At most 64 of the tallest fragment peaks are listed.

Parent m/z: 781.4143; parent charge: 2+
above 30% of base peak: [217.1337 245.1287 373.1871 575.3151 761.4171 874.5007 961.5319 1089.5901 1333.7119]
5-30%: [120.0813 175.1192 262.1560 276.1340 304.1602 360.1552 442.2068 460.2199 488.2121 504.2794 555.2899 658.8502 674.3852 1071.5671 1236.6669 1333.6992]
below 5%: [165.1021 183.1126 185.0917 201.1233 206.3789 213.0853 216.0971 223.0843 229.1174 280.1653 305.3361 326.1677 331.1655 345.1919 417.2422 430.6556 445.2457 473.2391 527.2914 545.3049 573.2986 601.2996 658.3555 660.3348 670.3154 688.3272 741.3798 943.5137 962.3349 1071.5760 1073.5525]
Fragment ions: Imm-F (120.0813) | y1+ (175.1192) | internal DP-CO (185.0917) | a2+ (201.1233) | internal DP (213.0853) | internal QS (216.0971) | internal PF-CO (217.1337) | b2+ (229.1174) | internal PF (245.1287) | internal FQ (276.1340) | y2+ (304.1602) | b3+ (326.1677) | internal DPF (360.1552) | internal PFQ (373.1871) | y3+ (417.2422) | a4+ (445.2457) | internal PFQS (460.2199) | b4+ (473.2391) | internal DPFQ (488.2121) | y4+ (504.2794) | y10++ (545.3049) | y5+ (575.3151) | b5+ (601.2996) | y12-H2O++ (658.3555) | y12-NH3++ (658.8502) | a6+ (660.3348) | b6-H2O+ (670.3154) | y6+ (674.3852) | b6+ (688.3272) | y7+ (761.4171) | y8+ (874.5007) | y9-H2O+ (943.5137) | y9+ (961.5319) | y10-H2O+ (1071.5760) | y10+ (1089.5901) | y11+ (1236.6669) | y12+ (1333.7119)
Proposed peptides:
1. LDPFQSLSVASIER [99%]
Modified residues: none
Molecular formula: C69H112N18O23
Calculated mass: 1560.8148 Da
Precursor error: -0.5 ppm
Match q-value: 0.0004
Neutral mass: 1560.814 Da

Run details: Taxonomy: Verticillium dahliae JR2. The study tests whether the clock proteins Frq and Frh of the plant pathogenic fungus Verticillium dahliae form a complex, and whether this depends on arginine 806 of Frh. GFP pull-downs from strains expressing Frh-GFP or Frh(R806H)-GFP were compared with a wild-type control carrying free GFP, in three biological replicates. Recorded for this sample: strain: JR2; material: mycelium; medium: simulated xylem medium; time: 2 days; extract: GFP pull-down eluate. The peptides come from proteins digested with trypsin. Acquired on Q Exactive HF. Fragment peaks have been charge-reduced to 1+ wherever their charge could be determined.